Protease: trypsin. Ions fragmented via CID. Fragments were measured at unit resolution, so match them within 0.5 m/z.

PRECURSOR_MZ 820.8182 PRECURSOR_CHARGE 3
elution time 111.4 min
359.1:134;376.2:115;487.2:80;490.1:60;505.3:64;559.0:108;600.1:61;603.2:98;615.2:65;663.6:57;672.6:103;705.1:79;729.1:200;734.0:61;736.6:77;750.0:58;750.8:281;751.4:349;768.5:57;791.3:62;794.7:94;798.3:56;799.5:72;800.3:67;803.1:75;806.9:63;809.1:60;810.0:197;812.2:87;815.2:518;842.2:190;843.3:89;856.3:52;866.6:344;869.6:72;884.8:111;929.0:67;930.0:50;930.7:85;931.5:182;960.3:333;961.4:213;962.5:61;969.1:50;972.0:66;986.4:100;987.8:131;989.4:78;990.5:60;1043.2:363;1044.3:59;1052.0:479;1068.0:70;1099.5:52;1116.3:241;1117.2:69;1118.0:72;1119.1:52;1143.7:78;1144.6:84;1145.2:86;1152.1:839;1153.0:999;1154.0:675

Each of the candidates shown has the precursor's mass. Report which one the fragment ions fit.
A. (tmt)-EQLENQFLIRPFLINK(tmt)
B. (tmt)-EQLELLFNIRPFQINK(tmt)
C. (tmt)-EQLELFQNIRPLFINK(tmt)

The peptide is (tmt)-EQLELFQNIRPLFINK(tmt) (C). b and y ions matched: 23 for A, 16 for B and 27 for C.

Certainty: 99%
Peak assignments: 376.2 = y1, 490.1 = y2, 603.2 = y3, 960.3 = y6, 1116.3 = y7, 810.0 = y11²⁺, 866.6 = y12²⁺, 931.5 = y13²⁺, 987.8 = y14²⁺, 1052.0 = y15²⁺, 359.1 = b1, 487.2 = b2, 600.1 = b3, 729.1 = b4, 842.2 = b5, 989.4 = b6, 751.4 = b10²⁺, 799.5 = b11²⁺, 986.4 = b14²⁺, 1043.2 = b15²⁺, 559.0 = y7²⁺ or b7²⁺, 672.6 = y9²⁺ or b9²⁺, 843.3 = b5 M+1, 961.4 = y6 M+1, 990.5 = b6 M+1, 1117.2 = y7 M+1